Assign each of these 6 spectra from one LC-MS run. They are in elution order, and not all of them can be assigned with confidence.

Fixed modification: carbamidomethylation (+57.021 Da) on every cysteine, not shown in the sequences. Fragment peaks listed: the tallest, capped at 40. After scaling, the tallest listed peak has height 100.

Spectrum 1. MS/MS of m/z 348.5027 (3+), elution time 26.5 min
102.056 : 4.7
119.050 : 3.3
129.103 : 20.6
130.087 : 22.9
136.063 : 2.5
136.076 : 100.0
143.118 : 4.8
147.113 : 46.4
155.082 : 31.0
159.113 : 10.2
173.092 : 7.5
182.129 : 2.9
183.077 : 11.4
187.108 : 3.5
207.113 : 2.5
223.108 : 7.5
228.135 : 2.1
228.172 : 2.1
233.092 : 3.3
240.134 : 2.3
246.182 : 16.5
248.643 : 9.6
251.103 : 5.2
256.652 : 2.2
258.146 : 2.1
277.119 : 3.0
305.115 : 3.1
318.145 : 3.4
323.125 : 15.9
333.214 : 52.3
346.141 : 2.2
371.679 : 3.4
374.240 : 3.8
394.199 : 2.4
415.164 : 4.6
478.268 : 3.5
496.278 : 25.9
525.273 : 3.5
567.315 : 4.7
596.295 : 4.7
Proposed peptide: NSVDDSHLR as its M+1 isotope 0.35 / ATNM(+15.99)EYAVK as its M+1 isotope 0.05
The evidence is split between these peptides.
Matched peaks for the first candidate: 256.652 [y4++], 371.679 [y6++]

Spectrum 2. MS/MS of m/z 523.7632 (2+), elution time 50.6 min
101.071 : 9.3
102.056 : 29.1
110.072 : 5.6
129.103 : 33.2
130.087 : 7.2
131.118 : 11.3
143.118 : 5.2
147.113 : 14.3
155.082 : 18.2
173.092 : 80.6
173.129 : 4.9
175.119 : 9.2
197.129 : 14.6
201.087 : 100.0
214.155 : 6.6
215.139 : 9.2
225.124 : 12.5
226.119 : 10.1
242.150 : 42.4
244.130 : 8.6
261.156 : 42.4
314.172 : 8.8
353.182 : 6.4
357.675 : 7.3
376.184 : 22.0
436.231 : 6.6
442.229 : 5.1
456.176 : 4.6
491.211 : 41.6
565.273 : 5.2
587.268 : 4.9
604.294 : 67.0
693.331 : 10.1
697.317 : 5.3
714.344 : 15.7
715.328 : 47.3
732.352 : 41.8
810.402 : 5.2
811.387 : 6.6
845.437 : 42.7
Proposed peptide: AEIQIDDNK as its M+1 isotope 0.99
Calculated mass: 1044.5088 Da
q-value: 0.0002
Matched peaks: 147.113 [y1], 261.156 [y2], 376.184 [y3], 491.211 [y4], 604.294 [y5], 732.352 [y6], 845.437 [y7], 201.087 [b2], 314.172 [b3], 442.229 [b4], 129.103 [y1-H2O], 130.087 [y1-NH3], 244.130 [y2-NH3], 587.268 [y5-NH3], 714.344 [y6-H2O], 715.328 [y6-NH3], 357.675 [y6-H2O++], 173.092 [a2], 214.155 [internal IQ-CO], 242.150 [internal IQ], 101.071 [imm Q], 102.056 [imm E]

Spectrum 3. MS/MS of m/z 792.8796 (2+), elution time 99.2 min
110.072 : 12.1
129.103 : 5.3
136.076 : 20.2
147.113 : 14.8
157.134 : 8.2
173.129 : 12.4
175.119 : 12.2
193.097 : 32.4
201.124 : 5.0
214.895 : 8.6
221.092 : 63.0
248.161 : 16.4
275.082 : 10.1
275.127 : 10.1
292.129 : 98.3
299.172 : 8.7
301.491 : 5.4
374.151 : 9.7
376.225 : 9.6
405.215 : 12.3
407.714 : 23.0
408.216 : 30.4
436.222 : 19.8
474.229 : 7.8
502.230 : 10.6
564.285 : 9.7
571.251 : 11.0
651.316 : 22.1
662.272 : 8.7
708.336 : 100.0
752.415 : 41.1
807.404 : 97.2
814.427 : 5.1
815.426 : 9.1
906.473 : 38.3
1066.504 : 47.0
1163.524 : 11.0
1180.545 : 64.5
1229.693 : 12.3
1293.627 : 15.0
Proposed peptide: GYALNCVVGSQGMTK 0.99
Calculated mass: 1583.7436 Da
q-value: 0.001
Taxon: Gallus gallus
Matched peaks: 147.113 [y1], 248.161 [y2], 436.222 [y4], 564.285 [y5], 651.316 [y6], 708.336 [y7], 807.404 [y8], 906.473 [y9], 1066.504 [y10], 1180.545 [y11], 1293.627 [y12], 221.092 [b2], 292.129 [b3], 405.215 [b4], 129.103 [y1-H2O], 1163.524 [y11-NH3], 502.230 [b5-NH3], 193.097 [a2], 275.082 [internal NC], 299.172 [internal ALN], 374.151 [internal NCV], 136.076 [imm Y]

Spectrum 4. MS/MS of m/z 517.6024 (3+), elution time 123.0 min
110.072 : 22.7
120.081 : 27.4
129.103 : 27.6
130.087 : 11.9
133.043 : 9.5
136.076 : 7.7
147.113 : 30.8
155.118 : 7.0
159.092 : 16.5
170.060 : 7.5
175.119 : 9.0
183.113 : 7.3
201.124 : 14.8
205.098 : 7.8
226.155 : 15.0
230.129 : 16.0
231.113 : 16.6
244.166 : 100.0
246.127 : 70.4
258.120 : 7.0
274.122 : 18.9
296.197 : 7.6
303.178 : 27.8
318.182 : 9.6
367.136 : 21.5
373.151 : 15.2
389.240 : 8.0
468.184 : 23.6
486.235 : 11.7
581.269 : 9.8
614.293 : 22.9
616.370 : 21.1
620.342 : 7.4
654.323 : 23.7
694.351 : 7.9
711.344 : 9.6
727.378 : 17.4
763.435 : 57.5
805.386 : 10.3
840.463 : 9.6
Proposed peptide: QFD(-18.01)IQLLTHNDPK 0.70
Matched peaks: 147.113 [y1], 244.166 [y2], 711.344 [y6], 373.151 [b3], 486.235 [b4], 614.293 [b5], 727.378 [b6], 840.463 [b7], 654.323 [b11++], 129.103 [y1-H2O], 130.087 [y1-NH3], 226.155 [y2-H2O], 367.136 [internal HND], 468.184 [internal THND], 110.072 [imm H], 120.081 [imm F]

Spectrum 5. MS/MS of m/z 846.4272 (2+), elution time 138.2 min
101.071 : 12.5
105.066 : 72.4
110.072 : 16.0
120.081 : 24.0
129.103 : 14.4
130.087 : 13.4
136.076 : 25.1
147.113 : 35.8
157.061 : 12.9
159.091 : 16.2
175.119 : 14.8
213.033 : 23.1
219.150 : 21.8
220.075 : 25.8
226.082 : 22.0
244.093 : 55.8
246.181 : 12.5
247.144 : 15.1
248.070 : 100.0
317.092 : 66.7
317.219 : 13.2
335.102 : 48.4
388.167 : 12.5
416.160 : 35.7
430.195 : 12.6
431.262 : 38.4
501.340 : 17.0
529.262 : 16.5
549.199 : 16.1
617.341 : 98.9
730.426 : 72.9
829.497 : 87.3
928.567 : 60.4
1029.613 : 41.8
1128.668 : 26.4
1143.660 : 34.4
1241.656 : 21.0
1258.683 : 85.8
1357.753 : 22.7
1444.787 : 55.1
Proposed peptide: SCSVDNTVVIWNAVK 0.99
Calculated mass: 1690.8349 Da
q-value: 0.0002
Matched peaks: 147.113 [y1], 246.181 [y2], 317.219 [y3], 431.262 [y4], 617.341 [y5], 730.426 [y6], 829.497 [y7], 928.567 [y8], 1029.613 [y9], 1143.660 [y10], 1258.683 [y11], 1357.753 [y12], 1444.787 [y13], 248.070 [b2], 335.102 [b3], 549.199 [b5], 129.103 [y1-H2O], 130.087 [y1-NH3], 1241.656 [y11-NH3], 317.092 [b3-H2O], 416.160 [b4-H2O], 220.075 [a2], 430.195 [internal VDNT], 159.091 [imm W]

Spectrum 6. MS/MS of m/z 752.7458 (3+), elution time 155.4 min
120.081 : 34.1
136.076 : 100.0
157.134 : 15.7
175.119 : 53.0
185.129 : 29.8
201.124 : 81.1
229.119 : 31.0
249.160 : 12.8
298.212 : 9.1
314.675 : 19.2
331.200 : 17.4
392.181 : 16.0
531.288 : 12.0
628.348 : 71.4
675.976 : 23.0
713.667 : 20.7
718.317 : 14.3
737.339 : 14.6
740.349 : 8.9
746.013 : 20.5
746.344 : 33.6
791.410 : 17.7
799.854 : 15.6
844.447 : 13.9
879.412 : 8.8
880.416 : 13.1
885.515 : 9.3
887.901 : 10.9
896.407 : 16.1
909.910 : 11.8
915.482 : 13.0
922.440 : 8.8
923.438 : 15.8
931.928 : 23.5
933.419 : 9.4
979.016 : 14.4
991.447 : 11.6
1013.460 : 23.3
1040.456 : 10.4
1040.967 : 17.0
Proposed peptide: ALLPPTVSLSTTSAASEPLSPSK as its M+2 isotope 0.60
Matched peaks: 331.200 [y3], 844.447 [y8], 915.482 [y9], 979.016 [y20++], 185.129 [b2], 298.212 [b3], 157.134 [a2]

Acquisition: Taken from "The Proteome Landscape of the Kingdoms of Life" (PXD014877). Conditions of this sample: organism: Gallus gallus; fraction: high-pH fraction 7. The peptides result from digestion with trypsin. Fragmentation by HCD; spectra measured on Q Exactive.